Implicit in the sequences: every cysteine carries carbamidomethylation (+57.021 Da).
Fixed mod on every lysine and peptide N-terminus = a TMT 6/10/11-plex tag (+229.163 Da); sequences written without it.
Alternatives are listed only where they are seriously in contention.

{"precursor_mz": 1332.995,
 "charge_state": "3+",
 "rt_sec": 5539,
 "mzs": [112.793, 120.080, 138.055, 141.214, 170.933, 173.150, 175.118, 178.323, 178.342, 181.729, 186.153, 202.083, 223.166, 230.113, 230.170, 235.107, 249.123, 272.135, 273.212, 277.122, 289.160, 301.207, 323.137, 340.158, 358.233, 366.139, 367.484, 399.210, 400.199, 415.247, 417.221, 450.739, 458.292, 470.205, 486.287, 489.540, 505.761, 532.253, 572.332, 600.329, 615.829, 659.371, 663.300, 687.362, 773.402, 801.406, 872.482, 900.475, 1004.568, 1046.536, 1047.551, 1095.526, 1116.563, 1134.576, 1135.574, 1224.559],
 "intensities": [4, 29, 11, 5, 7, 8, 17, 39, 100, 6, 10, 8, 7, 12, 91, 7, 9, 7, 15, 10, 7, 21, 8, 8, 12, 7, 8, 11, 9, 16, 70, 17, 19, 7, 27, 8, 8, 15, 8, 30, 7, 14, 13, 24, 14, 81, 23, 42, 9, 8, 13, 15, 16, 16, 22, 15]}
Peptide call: AGGANSNVFSMFEQTQIQEFKEAFTIMDQNR (prob. 0.99)
Elemental formula: C169[13C]8H272N44[15N]2O55S2; Monoisotopic mass: 3995.9552 Da; Share of listed intensity explained: 71%; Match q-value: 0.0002; Protein: Myosin regulatory light chain 2, ventricular/cardiac muscle isoform (MYL2, P10916); Taxon: Homo sapiens; Stretches of unproven order: M11-K21, A23-I26
Peak labels: 120.080 is imm. F | 175.118 is y1 | 202.083 is internal-NS | 230.113 is internal-QT | 230.170 is tag ion | 235.107 is internal-FS | 249.123 is internal-FT | 272.135 is y2-NH3 | 273.212 is a1 | 289.160 is y2 | 301.207 is b1 | 323.137 is y5-H2O^2 | 358.233 is b2 | 399.210 is y3-H2O | 400.199 is y3-NH3 | 415.247 is b3 | 417.221 is y3 | 458.292 is a4 | 486.287 is b4 | 532.253 is y4 | 572.332 is a5 | 600.329 is b5 | 659.371 is a6 | 663.300 is y5 | 687.362 is b6 | 801.406 is b7 | 872.482 is a8 | 900.475 is b8 | 1047.551 is b9 | 1095.526 is y9 | 1116.563 is b10-H2O | 1134.576 is b10 | 1135.574 is b10 iso1 | 1224.559 is y10

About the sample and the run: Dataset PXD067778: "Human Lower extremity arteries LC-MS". Species sampled: Homo sapiens. The study screens proteins in lower extremity arteries from patients with type 2 diabetes and from non-diabetic controls to find therapeutic targets for diabetic vascular complications. Three diabetic and three control artery samples, obtained at amputation, were labelled with a 6-plex TMT and measured together in repeated injections. Recorded for this sample: material: lower extremity artery. For digestion, trypsin was used. Tandem mass spectra were obtained on TripleTOF 5600 by means of HCD fragmentation.